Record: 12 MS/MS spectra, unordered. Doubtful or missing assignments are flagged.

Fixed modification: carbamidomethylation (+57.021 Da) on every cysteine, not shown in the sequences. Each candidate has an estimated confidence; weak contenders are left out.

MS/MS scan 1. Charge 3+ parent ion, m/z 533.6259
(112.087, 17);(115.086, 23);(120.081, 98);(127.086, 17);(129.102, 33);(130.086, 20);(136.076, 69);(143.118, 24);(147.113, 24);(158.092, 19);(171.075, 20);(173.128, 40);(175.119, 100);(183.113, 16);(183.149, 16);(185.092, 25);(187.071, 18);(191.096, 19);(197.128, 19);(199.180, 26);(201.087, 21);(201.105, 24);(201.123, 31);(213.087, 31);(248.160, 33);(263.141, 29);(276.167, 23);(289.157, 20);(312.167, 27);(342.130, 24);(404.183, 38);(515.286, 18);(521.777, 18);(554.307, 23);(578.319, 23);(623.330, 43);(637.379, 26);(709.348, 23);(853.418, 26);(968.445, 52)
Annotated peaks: -
Best candidate: no confident match

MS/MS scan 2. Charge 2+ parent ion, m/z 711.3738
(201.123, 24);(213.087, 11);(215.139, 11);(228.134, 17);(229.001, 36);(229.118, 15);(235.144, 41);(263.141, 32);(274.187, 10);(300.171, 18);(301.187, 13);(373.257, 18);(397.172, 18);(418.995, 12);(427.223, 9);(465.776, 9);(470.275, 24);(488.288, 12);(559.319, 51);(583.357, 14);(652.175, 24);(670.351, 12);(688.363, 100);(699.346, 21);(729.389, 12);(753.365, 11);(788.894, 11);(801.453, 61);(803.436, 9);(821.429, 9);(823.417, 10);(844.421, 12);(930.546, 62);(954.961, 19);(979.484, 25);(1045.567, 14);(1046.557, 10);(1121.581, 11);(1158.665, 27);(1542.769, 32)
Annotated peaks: -
Best candidate: no peptide assigned

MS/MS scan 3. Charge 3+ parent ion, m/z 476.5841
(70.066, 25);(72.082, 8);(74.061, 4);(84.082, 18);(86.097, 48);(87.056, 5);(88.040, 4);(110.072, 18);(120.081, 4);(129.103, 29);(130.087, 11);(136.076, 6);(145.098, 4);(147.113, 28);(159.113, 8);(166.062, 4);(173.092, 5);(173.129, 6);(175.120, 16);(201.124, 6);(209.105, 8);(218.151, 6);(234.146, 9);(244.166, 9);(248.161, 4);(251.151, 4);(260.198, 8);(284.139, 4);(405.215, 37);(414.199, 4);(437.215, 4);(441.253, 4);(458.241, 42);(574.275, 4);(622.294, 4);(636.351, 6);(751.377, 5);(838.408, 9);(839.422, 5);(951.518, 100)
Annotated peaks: -
Best candidate: unidentified

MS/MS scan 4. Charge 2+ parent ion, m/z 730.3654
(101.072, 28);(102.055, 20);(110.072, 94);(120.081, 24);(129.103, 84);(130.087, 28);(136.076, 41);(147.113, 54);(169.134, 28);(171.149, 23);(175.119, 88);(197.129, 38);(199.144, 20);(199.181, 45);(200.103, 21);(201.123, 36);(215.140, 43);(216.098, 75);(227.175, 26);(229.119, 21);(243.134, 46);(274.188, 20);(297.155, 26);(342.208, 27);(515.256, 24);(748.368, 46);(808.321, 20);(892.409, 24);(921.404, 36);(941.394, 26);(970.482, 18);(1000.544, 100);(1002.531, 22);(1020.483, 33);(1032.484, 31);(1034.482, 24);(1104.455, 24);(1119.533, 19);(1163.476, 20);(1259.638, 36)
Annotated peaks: -
Best candidate: no peptide assigned

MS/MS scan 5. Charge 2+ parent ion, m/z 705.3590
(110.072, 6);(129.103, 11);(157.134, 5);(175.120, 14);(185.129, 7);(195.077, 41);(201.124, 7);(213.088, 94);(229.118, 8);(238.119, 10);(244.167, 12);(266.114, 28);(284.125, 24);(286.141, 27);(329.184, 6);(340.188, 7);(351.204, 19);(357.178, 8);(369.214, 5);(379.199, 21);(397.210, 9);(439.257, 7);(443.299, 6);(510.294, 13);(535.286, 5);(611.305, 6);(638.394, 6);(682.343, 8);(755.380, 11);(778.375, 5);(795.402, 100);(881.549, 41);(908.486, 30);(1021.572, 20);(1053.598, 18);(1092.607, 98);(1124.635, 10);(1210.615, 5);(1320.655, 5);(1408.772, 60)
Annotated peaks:
ion	m/z
y1 +R	175.120
y12	1210.615
b4	357.178
a4	329.184
H immonium	110.072
Best candidate: PTASAGSQGRPSHR picked at isotope +1
Estimated confidence: outside chance
Competing matches: QARYYLDDLPR - outside chance

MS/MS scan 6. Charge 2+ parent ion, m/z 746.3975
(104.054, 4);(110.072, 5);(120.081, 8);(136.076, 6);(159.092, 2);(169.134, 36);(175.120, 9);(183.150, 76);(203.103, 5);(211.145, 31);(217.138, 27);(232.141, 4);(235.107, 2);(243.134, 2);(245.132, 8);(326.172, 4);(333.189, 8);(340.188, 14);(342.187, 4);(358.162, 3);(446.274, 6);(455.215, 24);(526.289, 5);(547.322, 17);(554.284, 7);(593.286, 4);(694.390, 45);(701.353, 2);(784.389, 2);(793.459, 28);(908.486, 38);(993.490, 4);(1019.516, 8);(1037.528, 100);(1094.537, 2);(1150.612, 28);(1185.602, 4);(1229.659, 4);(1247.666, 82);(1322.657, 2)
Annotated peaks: -
Best candidate: no confident match

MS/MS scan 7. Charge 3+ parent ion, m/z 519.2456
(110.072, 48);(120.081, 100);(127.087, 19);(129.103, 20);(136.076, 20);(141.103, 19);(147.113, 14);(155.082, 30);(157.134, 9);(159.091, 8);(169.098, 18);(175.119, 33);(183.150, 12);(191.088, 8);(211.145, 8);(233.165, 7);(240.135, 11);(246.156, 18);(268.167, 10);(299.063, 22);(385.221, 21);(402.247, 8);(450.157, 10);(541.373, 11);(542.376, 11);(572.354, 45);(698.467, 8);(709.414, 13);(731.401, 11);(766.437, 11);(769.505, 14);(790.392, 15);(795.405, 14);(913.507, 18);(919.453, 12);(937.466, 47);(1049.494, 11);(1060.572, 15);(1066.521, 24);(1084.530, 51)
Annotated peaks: -
Best candidate: no peptide assigned

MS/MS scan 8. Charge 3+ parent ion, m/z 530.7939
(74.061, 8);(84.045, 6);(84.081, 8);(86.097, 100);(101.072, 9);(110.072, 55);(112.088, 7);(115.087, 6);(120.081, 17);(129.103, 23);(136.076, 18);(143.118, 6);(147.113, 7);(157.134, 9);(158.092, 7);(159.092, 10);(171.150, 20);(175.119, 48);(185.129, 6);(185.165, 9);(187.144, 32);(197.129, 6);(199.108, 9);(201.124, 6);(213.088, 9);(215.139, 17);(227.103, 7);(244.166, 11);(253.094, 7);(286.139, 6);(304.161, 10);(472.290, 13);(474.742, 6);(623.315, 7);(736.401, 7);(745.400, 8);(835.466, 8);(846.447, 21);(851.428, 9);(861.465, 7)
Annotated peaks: -
Best candidate: no peptide assigned

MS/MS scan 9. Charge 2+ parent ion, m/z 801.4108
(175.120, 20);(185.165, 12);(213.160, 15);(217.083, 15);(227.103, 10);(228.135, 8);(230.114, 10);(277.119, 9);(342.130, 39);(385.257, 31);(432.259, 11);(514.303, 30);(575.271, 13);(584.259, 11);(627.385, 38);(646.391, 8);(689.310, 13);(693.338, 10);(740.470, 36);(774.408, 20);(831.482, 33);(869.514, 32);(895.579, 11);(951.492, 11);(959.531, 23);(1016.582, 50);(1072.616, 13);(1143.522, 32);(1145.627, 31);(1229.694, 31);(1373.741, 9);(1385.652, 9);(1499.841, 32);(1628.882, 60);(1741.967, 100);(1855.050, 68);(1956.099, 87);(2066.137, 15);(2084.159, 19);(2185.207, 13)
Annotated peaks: -
Best candidate: unknown

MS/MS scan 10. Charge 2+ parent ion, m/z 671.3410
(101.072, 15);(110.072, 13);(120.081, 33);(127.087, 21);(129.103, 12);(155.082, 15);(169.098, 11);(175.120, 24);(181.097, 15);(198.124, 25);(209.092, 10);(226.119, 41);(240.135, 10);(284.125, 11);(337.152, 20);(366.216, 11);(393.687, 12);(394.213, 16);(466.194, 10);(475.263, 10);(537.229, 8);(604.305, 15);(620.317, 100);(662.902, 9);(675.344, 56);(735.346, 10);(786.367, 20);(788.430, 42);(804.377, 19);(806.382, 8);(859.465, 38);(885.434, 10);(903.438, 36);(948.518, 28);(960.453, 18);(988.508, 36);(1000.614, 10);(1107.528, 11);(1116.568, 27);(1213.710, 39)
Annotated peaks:
ion	m/z
y1 +R	175.120
y8	806.382
b2-NH3	226.119
H immonium	110.072
Best candidate: KNHRGADLM(ox)GAR
Estimated confidence: uncertain
Competing matches: none close

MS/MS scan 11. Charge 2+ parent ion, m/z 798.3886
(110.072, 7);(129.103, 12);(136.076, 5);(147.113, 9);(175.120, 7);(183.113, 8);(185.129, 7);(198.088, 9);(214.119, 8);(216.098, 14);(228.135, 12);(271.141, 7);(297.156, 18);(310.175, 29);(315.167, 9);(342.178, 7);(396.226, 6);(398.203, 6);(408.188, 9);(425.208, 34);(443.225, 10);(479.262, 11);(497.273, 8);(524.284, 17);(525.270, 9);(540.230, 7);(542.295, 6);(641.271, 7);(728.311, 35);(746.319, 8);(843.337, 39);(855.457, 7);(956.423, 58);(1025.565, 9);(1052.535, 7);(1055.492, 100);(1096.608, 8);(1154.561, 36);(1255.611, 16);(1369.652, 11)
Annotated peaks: -
Best candidate: no reliable match

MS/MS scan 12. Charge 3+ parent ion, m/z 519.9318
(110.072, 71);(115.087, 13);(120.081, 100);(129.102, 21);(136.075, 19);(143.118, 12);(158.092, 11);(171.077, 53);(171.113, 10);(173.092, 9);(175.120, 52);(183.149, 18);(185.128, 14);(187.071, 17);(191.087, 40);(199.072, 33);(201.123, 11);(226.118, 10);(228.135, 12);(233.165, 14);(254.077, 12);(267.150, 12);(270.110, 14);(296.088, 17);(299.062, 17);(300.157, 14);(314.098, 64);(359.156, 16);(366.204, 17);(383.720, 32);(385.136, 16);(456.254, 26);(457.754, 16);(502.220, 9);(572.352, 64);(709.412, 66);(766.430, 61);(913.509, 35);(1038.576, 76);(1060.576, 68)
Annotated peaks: -
Best candidate: unidentified

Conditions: Source organism: Streptomyces rimosus subsp. rimosus. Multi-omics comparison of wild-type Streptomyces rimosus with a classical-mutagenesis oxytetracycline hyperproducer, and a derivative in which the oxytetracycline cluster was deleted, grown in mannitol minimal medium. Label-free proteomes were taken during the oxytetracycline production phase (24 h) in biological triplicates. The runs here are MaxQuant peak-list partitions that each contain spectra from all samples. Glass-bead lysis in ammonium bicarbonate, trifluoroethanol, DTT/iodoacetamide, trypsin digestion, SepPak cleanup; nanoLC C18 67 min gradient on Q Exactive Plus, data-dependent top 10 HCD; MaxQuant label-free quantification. Digest: trypsin. The peak lists were processed by MaxQuant, which moves fragments of known charge to their 1+ m/z.